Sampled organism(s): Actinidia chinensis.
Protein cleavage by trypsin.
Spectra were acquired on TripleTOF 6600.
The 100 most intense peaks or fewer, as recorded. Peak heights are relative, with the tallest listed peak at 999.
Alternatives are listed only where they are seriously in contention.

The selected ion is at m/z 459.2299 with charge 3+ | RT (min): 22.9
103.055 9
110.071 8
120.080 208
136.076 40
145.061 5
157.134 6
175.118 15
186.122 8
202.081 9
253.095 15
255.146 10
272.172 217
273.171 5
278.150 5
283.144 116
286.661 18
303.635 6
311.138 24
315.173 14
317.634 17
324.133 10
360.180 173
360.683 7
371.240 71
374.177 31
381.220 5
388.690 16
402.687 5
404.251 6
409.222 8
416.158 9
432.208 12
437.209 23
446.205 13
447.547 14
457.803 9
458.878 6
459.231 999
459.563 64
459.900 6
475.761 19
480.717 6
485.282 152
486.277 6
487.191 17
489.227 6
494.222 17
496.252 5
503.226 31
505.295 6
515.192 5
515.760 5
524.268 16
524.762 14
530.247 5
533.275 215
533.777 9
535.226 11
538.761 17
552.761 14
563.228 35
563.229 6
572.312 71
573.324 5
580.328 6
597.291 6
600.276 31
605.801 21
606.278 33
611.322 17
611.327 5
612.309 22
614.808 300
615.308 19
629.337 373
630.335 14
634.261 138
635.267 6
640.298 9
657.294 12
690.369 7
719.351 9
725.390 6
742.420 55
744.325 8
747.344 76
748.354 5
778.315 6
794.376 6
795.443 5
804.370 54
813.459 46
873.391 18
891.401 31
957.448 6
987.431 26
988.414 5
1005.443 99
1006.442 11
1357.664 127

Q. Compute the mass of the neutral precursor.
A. In daltons, 1374.668, from (m/z − 1.00728) × 3.

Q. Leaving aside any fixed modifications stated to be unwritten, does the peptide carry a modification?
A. No, nothing to report.

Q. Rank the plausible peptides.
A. FYDHAIGSNVPR
Conf.: confident

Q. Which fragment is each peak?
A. H immonium = 110.071; F immonium = 120.080; Y immonium = 136.076; internal-GS = 145.061; y1 = 175.118; y3²⁺ = 186.122; internal-SN = 202.081; internal-DH = 253.095; y2-NH3 = 255.146; y2 = 272.172; y5-NH3²⁺ = 278.150; a2 = 283.144; y5²⁺ = 286.661; b2 = 311.138; y6²⁺ = 315.173; b5²⁺ = 317.634; internal-DHA = 324.133; y3 = 371.240; b6²⁺ = 374.177; b7²⁺ = 402.687; internal-YDH = 416.158; b8²⁺ = 446.205; p³⁺ = 459.231; p³⁺+i = 459.563; p³⁺+2i = 459.900; y9²⁺ = 475.761; y4 = 485.282; internal-YDHA = 487.191; b9-H2O²⁺ = 494.222; b9²⁺ = 503.226; y10-H2O²⁺ = 524.268; y10-NH3²⁺ = 524.762; y10²⁺ = 533.275; y10²⁺+i = 533.777; a4 = 535.226; b10²⁺ = 552.761; b4 = 563.228; y5 = 572.312; y11-H2O²⁺ = 605.801; y6-H2O = 611.327; y6-NH3 = 612.309; y11²⁺ = 614.808; y11²⁺+i = 615.308; y6 = 629.337; y6+i = 630.335; b5 = 634.261; b5+i = 635.267; a6 = 719.351; y7-NH3 = 725.390; y7 = 742.420; b6 = 747.344; b6+i = 748.354; y8-H2O = 795.443; b7 = 804.370; y8 = 813.459; b8-H2O = 873.391; b8 = 891.401; b9-H2O = 987.431; b9-NH3 = 988.414; b9 = 1005.443; b9+i = 1006.442